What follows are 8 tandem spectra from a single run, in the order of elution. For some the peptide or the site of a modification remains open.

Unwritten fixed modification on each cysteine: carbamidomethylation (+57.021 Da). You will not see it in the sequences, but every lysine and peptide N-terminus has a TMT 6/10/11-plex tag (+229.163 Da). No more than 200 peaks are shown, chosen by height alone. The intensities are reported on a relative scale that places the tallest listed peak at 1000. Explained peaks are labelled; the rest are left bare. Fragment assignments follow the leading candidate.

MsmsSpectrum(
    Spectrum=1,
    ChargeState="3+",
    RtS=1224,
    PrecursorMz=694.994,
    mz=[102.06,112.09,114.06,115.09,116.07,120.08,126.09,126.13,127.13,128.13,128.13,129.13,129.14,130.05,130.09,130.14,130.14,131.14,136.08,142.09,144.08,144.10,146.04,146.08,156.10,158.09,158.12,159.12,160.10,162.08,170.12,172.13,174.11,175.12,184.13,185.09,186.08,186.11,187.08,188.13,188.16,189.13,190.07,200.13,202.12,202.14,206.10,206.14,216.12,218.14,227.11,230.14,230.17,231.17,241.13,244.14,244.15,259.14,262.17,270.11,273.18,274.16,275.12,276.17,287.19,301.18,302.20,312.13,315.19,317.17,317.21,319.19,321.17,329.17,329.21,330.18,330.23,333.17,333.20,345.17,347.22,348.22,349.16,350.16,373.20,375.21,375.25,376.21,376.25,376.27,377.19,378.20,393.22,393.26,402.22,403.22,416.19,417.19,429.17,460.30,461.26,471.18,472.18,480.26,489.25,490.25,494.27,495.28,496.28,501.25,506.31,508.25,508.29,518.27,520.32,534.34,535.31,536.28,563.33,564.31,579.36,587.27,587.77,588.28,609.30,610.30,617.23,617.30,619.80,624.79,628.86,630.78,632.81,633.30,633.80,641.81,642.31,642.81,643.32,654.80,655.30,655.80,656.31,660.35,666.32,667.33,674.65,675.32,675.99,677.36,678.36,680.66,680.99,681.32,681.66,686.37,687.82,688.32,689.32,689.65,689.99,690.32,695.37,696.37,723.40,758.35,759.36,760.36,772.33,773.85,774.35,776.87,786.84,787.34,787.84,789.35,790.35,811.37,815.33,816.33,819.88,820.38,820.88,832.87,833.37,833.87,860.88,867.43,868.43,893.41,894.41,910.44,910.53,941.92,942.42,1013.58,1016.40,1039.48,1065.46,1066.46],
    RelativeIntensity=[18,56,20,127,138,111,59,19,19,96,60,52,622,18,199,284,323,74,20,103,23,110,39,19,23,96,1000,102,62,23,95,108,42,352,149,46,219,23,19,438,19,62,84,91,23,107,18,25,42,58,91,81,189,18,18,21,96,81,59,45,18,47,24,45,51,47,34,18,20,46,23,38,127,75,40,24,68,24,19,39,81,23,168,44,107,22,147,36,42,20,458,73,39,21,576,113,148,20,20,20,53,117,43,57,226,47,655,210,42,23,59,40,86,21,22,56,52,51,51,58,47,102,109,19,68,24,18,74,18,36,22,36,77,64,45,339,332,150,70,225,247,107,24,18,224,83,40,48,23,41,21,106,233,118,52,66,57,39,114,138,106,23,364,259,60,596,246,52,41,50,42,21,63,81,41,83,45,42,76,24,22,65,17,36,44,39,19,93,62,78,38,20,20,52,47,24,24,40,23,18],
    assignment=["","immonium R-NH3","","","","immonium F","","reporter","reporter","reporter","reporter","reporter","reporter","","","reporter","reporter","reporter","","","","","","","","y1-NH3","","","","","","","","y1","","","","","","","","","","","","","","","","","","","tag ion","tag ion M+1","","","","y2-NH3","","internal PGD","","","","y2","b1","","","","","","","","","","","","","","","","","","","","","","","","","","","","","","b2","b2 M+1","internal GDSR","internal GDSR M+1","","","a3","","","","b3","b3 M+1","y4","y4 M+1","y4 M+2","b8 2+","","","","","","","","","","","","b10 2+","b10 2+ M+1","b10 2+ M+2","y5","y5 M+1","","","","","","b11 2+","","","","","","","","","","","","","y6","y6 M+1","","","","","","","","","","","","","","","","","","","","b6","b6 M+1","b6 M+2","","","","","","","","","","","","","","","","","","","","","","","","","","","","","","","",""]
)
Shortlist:
#1 GDSPGDSRGDSRGDFATR isolated at M+1 90%

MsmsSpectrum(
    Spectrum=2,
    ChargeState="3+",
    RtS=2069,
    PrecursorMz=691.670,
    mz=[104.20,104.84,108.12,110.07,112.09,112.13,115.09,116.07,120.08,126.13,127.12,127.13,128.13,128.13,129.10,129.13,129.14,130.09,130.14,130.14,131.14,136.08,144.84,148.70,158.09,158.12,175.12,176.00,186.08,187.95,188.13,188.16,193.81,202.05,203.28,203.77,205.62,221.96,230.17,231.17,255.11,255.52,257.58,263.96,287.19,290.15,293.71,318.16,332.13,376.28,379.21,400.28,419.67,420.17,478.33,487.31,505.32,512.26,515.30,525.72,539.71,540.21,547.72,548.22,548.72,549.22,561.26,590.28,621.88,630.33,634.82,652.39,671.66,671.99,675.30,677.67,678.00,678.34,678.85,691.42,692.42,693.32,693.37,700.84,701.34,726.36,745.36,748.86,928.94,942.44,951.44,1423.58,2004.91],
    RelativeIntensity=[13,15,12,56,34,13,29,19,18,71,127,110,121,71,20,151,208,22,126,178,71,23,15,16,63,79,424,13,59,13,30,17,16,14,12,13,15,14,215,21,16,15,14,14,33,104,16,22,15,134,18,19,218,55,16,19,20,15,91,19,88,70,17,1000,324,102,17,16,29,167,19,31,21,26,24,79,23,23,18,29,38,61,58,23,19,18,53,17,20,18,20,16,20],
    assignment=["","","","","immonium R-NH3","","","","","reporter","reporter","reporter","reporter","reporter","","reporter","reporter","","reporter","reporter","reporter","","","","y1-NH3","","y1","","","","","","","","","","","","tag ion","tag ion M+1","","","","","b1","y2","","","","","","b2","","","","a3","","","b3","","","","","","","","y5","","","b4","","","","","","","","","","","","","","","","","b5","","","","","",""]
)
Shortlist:
#1 GLDDDRGPWRN(+0.98)AAEDR 80%
#2 GLDDDRGPWRNAAEDR isolated at M+1 10%

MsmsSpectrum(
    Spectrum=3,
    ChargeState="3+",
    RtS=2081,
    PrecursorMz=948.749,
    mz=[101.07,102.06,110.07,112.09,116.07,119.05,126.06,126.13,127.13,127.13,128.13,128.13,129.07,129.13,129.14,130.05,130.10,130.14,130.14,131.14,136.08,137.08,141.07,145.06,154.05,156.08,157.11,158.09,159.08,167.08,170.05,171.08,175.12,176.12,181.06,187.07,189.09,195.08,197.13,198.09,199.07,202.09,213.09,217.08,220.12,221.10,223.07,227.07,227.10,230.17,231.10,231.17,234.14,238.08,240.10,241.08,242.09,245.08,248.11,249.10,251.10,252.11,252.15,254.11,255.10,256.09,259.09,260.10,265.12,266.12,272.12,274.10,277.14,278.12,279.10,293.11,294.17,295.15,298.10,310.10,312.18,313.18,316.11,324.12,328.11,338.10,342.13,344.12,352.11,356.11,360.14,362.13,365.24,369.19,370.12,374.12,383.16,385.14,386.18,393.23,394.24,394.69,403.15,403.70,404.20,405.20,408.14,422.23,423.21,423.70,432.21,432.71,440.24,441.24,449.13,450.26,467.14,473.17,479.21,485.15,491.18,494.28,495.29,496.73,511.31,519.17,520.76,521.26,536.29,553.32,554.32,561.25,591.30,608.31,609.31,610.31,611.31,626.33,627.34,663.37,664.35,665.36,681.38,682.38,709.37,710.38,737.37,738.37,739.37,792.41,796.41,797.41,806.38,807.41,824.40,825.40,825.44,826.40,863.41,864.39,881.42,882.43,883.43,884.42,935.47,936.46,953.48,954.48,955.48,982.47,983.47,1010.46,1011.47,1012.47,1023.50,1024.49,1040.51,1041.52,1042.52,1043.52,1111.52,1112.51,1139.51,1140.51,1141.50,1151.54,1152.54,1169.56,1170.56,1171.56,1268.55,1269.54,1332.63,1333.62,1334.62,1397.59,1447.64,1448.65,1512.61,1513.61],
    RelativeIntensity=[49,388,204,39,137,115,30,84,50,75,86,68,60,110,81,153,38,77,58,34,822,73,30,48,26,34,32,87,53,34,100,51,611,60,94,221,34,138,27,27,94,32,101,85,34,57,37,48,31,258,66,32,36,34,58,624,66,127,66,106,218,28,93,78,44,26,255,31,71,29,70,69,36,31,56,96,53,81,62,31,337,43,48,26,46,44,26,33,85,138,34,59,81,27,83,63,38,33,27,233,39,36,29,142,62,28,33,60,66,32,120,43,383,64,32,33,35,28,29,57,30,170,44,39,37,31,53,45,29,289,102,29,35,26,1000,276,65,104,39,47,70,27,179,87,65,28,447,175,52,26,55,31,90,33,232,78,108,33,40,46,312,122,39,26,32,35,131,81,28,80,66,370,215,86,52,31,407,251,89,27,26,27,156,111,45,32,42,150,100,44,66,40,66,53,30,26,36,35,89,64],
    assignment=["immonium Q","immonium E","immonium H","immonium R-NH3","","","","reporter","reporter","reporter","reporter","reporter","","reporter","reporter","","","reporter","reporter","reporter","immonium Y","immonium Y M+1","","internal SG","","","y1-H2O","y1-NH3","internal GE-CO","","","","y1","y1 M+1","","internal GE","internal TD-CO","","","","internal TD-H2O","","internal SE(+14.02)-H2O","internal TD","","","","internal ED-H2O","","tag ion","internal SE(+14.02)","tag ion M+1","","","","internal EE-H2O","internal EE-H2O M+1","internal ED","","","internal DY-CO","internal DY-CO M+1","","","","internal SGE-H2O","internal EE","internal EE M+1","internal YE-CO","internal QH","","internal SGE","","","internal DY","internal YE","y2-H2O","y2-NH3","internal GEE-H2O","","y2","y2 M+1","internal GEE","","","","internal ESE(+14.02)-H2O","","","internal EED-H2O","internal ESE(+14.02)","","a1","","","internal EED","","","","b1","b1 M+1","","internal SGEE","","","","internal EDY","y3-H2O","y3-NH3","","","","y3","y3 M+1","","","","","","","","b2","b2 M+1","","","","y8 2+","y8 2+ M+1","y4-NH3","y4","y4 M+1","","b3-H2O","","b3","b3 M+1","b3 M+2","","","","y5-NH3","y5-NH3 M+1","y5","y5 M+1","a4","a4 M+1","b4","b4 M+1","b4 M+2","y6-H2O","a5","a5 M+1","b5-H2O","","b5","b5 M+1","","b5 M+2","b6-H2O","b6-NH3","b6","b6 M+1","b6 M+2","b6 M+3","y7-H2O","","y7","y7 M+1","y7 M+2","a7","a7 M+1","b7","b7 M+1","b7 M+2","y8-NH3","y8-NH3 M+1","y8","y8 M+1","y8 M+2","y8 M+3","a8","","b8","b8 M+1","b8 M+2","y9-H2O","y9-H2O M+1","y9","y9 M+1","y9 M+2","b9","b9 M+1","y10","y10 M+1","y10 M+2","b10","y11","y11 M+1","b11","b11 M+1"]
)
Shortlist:
#1 YTDQSGEEEEDYESE(+14.02)EQLQHR 45%
#2 YTDQSGEEEEDYESEE(+14.02)QLQHR 45%

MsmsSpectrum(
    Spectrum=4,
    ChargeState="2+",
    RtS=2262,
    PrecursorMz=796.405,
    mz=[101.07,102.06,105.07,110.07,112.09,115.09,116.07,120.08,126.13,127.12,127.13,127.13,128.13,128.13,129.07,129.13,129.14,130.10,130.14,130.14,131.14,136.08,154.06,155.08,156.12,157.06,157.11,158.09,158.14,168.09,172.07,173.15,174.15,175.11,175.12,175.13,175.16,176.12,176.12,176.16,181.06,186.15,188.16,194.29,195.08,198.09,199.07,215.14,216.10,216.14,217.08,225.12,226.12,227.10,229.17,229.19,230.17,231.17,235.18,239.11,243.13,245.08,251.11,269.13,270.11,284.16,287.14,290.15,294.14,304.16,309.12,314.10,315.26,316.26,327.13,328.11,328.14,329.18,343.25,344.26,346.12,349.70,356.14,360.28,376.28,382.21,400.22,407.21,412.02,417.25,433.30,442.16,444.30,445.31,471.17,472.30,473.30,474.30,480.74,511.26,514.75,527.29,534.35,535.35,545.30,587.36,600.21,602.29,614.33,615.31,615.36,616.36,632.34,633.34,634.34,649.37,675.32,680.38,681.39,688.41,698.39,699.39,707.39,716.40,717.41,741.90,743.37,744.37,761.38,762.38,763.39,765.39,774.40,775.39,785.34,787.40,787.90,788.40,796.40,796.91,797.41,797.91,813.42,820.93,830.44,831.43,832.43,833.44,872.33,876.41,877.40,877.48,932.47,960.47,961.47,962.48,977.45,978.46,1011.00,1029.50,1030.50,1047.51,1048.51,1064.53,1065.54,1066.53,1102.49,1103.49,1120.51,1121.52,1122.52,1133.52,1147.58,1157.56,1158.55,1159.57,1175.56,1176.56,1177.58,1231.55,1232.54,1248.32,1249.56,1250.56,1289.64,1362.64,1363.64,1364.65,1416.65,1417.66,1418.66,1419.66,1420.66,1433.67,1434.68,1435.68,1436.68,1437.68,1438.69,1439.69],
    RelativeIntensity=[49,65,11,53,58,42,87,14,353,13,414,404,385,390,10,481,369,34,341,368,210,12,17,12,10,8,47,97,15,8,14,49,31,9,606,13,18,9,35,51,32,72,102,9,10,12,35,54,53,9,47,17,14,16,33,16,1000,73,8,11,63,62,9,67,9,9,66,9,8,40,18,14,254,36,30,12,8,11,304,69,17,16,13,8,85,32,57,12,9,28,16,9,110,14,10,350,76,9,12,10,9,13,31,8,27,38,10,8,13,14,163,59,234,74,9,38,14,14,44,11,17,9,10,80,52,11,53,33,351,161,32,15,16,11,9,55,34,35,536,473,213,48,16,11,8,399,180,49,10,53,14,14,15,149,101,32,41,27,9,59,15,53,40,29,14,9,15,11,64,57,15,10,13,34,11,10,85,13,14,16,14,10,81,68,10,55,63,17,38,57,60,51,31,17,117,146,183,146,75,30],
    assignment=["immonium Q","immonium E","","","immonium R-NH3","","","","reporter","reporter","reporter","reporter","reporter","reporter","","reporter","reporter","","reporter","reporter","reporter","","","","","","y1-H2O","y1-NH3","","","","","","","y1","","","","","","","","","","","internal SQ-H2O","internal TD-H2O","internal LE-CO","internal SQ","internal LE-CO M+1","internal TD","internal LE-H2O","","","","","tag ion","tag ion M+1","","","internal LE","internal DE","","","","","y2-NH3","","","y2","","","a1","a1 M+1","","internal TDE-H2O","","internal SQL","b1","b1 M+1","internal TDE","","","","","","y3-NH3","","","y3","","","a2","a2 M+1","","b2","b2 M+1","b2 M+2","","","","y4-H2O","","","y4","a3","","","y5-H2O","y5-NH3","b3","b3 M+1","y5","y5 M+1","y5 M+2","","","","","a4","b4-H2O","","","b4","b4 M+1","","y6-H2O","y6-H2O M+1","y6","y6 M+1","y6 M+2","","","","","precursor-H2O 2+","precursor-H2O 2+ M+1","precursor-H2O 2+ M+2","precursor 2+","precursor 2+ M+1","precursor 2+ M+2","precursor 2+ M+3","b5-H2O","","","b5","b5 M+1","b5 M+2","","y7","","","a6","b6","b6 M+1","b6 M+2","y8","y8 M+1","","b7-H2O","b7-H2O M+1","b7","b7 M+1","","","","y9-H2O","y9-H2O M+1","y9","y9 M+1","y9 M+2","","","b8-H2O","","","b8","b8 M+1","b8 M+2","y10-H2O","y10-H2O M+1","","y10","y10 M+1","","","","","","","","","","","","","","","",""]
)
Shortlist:
#1 LEE(+14.02)TDESQLER 90%

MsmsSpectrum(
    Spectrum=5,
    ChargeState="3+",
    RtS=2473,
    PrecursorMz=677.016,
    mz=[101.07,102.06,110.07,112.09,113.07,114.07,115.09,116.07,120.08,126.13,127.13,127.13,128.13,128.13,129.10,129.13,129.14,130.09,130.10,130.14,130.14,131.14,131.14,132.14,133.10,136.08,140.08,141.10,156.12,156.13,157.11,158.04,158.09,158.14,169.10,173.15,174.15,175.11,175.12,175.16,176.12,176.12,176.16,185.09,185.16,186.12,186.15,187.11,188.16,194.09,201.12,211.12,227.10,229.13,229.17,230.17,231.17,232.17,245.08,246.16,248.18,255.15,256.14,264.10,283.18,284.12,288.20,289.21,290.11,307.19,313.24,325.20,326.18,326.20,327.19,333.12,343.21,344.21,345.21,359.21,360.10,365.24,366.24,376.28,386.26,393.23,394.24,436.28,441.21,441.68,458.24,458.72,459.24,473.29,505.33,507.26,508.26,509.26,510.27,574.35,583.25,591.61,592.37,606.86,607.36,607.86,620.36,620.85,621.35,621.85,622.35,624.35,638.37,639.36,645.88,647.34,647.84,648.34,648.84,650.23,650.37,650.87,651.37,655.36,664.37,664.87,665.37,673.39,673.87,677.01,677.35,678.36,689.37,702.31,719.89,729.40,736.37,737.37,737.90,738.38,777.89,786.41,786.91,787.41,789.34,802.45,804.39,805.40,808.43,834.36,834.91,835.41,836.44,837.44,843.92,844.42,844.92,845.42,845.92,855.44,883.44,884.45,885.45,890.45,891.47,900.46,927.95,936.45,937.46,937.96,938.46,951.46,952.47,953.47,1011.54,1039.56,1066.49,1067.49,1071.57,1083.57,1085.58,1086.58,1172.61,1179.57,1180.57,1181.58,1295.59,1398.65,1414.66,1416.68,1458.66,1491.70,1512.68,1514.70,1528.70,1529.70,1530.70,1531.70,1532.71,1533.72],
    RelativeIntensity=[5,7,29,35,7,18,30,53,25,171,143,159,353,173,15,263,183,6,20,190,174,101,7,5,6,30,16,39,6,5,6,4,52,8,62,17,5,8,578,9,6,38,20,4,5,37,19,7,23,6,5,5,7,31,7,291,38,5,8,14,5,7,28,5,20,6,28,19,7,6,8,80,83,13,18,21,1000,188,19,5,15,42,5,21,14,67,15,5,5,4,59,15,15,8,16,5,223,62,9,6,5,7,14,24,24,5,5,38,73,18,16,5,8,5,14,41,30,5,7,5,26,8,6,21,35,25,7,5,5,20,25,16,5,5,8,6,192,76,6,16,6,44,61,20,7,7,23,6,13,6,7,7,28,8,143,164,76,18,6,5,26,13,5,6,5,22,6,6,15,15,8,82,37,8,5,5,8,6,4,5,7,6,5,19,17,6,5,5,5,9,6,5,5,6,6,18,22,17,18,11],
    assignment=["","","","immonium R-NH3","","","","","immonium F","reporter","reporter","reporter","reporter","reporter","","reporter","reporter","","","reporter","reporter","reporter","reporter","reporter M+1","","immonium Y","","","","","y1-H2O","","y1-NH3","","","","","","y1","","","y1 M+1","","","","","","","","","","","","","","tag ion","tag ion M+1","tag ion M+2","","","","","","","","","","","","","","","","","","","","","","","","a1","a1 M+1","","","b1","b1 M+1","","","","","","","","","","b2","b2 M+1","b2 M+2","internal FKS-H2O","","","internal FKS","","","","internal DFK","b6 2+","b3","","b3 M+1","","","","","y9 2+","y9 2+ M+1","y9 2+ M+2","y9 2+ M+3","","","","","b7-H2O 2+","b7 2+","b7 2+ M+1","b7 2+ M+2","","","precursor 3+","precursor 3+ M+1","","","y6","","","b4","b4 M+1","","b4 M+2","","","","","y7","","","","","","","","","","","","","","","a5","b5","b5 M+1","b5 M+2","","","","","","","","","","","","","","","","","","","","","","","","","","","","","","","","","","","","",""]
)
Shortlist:
#1 YDLDFKSP(+15.99)DDPSR 35%
#2 YDLDFKSPDDP(+15.99)SR 35%

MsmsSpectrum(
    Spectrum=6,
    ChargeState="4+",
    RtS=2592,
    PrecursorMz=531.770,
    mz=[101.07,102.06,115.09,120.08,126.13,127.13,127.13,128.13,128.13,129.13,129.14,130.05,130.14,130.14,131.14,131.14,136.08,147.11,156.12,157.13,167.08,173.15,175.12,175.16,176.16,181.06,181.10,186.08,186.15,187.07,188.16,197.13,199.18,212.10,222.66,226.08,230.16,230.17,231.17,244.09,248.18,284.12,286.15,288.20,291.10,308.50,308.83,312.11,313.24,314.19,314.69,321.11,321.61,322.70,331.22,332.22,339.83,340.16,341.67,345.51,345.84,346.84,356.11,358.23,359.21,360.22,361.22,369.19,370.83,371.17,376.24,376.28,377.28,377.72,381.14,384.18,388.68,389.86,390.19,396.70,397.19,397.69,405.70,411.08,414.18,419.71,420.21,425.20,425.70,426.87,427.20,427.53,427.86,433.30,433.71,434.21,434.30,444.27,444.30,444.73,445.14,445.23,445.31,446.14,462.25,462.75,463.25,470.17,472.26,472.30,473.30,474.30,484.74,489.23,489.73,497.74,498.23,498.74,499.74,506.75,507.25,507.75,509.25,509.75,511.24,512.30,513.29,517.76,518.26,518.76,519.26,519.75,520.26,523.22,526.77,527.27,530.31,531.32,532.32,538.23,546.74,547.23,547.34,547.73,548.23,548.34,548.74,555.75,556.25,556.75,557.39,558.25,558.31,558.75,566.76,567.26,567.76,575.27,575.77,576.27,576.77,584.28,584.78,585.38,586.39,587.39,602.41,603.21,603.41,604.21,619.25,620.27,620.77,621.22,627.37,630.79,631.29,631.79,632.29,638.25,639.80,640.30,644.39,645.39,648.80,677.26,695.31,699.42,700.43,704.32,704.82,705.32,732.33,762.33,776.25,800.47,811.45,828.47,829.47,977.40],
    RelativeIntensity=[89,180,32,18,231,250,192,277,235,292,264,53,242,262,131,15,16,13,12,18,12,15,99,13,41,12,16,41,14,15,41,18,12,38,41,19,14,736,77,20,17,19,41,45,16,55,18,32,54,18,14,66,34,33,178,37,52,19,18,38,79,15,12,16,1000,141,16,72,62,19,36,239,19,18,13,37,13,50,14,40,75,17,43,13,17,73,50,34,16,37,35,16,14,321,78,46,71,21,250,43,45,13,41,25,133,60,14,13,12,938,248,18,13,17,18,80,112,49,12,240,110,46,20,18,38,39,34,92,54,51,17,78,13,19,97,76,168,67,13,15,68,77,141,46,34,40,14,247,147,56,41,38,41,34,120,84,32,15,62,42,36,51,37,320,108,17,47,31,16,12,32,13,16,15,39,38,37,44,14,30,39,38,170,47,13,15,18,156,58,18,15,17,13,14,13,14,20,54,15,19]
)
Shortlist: none found

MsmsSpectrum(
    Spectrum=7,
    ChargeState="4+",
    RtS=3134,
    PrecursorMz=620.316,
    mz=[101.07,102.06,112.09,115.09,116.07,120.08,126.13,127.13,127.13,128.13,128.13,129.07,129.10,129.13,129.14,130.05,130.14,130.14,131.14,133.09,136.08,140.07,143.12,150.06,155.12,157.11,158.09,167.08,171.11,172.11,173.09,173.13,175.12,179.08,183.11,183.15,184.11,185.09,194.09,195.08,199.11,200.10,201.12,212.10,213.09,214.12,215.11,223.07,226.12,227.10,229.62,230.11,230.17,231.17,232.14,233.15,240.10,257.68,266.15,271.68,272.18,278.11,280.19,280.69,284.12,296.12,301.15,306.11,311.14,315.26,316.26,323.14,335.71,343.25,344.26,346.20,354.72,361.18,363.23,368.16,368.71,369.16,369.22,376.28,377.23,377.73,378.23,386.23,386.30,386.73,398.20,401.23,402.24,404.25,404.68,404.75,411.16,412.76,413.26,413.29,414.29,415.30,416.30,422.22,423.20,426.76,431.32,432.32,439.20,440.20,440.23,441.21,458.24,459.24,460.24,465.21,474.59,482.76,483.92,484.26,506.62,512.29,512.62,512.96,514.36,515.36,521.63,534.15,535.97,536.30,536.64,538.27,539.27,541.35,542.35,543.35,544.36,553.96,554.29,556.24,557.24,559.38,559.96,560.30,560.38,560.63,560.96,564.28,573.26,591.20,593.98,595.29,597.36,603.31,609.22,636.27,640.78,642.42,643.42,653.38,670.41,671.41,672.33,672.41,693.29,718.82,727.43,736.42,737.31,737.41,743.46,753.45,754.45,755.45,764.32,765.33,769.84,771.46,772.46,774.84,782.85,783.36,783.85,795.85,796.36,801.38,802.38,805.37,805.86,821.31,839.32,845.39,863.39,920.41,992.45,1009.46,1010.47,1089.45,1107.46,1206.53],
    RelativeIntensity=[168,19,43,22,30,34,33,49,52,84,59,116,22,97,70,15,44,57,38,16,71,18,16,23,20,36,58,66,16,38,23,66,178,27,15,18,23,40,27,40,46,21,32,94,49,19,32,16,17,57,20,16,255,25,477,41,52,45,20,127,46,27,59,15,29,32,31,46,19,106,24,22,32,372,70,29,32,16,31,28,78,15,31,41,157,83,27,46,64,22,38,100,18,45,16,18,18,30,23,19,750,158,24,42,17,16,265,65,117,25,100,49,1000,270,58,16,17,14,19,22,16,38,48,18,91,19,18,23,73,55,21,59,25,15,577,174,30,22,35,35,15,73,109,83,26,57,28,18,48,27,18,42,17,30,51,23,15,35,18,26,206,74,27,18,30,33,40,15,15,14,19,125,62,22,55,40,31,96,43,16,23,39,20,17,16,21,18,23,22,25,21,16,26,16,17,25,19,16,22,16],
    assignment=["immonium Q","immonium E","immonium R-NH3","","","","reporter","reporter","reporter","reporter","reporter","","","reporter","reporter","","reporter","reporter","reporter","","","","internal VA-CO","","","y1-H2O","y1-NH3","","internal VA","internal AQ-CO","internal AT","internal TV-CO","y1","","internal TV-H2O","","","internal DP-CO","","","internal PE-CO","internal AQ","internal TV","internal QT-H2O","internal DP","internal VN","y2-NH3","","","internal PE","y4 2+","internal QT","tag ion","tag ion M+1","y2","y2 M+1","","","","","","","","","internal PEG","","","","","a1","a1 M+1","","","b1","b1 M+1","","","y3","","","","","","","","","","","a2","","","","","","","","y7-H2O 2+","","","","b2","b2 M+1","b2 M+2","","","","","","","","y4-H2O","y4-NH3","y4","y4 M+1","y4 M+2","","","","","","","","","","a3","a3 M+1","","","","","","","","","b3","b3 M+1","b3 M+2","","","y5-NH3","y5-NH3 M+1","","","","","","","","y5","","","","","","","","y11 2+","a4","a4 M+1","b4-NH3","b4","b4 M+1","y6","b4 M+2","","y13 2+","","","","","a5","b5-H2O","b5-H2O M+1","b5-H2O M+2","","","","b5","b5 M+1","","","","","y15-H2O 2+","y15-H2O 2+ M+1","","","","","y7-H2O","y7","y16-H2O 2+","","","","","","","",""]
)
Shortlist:
#1 LAQQTVATGVVNIDEVDPEGR + a calcium ion in place of two protons (+37.947 Da) (site open) 90%

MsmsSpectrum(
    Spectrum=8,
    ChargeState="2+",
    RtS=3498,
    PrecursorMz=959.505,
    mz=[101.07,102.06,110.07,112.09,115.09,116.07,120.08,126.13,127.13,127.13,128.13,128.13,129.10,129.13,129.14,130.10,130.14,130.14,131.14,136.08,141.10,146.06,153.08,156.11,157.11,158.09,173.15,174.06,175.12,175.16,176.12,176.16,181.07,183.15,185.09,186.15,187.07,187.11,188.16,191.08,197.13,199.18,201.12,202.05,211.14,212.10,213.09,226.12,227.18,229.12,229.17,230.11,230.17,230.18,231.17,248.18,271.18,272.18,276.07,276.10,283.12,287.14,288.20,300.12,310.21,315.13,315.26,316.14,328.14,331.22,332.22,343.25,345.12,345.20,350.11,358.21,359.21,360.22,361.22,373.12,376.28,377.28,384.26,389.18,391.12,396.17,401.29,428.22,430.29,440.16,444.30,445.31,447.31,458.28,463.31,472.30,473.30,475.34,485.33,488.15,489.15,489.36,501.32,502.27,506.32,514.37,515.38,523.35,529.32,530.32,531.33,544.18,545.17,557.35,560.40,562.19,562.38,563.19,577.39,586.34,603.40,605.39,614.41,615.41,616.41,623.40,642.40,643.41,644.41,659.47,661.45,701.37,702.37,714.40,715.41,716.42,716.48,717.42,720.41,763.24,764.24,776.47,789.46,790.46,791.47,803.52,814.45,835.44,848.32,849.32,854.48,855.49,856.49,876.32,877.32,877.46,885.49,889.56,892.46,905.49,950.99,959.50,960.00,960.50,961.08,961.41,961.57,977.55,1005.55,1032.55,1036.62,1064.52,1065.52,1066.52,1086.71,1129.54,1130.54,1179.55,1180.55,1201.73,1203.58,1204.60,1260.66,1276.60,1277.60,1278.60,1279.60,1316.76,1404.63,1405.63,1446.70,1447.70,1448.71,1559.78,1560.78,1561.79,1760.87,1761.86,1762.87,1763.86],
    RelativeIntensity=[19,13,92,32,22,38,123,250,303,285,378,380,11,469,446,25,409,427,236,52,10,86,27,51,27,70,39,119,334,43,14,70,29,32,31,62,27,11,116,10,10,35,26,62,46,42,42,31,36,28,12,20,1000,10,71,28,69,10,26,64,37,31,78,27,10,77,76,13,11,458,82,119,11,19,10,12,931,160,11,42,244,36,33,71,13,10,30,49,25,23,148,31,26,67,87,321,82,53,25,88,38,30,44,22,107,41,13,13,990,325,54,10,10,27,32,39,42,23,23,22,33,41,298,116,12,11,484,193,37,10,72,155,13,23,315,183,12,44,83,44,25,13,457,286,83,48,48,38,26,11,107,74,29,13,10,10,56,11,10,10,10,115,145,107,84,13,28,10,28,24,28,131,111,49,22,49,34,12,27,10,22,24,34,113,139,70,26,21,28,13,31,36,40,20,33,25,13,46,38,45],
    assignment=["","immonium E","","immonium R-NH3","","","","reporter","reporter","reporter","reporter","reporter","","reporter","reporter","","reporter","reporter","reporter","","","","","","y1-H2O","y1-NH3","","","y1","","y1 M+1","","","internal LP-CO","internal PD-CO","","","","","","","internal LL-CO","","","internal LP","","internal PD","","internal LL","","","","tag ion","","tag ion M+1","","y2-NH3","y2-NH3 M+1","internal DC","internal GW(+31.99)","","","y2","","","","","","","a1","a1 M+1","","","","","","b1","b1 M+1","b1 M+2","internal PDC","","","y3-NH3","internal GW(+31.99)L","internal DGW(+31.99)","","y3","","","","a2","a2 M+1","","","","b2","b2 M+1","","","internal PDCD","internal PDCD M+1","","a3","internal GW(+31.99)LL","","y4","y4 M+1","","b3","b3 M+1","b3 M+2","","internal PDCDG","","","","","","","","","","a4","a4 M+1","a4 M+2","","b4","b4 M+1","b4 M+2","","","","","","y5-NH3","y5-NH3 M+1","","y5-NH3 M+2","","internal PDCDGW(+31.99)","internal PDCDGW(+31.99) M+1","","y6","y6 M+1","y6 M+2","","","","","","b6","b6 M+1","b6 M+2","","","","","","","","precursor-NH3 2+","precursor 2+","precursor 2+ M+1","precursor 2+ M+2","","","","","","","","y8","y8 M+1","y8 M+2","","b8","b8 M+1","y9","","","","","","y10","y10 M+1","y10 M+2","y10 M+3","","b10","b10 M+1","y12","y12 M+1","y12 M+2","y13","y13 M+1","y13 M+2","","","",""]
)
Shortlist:
#1 ELGLPDCDGW(+31.99)LLLR 90%

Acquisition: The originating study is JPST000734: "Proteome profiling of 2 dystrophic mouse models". The sample derives from Mus musculus. Sample details: strain: C57BL/6 background; material: tibialis anterior muscle; health: mixed: healthy and Duchenne muscular dystrophy models; multiplexed genotypes: wild type, mdx, mdx52 (3 mice each); fraction: IEF fraction 14. Protease: trypsin. Instrument and fragmentation method: Q Exactive, HCD.